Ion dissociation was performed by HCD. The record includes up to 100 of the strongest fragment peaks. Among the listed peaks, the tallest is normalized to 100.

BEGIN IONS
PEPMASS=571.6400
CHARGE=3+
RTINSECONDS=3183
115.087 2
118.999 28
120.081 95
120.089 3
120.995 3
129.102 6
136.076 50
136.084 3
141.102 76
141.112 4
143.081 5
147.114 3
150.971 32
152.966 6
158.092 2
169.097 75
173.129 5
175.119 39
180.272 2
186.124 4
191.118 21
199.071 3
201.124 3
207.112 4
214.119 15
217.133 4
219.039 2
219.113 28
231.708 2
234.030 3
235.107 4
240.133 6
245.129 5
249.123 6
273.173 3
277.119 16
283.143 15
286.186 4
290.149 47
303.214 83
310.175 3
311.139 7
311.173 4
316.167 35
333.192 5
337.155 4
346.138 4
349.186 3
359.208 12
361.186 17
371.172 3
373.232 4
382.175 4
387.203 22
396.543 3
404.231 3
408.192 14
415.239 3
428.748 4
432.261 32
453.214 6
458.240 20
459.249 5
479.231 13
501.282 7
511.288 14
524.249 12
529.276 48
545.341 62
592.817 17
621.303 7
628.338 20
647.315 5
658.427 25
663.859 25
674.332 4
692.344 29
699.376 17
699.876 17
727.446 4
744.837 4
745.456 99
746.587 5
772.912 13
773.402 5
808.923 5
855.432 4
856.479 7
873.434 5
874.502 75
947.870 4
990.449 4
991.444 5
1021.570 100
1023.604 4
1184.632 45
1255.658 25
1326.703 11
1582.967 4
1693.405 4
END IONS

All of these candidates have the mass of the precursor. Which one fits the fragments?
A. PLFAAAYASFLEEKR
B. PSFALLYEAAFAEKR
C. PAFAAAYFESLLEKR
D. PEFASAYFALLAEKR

Selected: C, PAFAAAYFESLLEKR. Matched b and y ion counts: 3 for A, 3 for B, 25 for C and 3 for D.

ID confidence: firm
Peak annotations: internal AA-CO at 115.087 | imm. F at 120.081 | imm. Y at 136.076 | a2 at 141.102 | internal AA at 143.081 | y1-NH3 at 158.092 | b2 at 169.097 | internal SL-CO at 173.129 | y1 at 175.119 | internal AF-CO at 191.118 | internal SL at 201.124 | internal AY-CO at 207.112 | internal AAA at 214.119 | internal AF at 219.113 | internal AY at 235.107 | internal FE-CO at 249.123 | y4++ at 273.173 | internal FE at 277.119 | internal YF-CO at 283.143 | y2-NH3 at 286.186 | internal AFA at 290.149 | y2 at 303.214 | internal YF at 311.139 | b3 at 316.167 | a4 at 359.208 | internal AFAA at 361.186 | y6++ at 373.232 | internal AYF at 382.175 | b4 at 387.203 | y7-H2O++ at 428.748 | y3 at 432.261 | internal AAYF at 453.214 | b5 at 458.240 | a6 at 501.282 | y8++ at 511.288 | b6 at 529.276 | y4 at 545.341 | y9++ at 592.817 | y10++ at 628.338 | y5 at 658.427 | y11++ at 663.859 | b7-H2O at 674.332 | b7 at 692.344 | y12++ at 699.376 | y12++ 13C at 699.876 | y6-H2O at 727.446 | y6 at 745.456 | y13++ at 772.912 | y7 at 874.502 | y8 at 1021.570 | y9 at 1184.632 | y10 at 1255.658 | y11 at 1326.703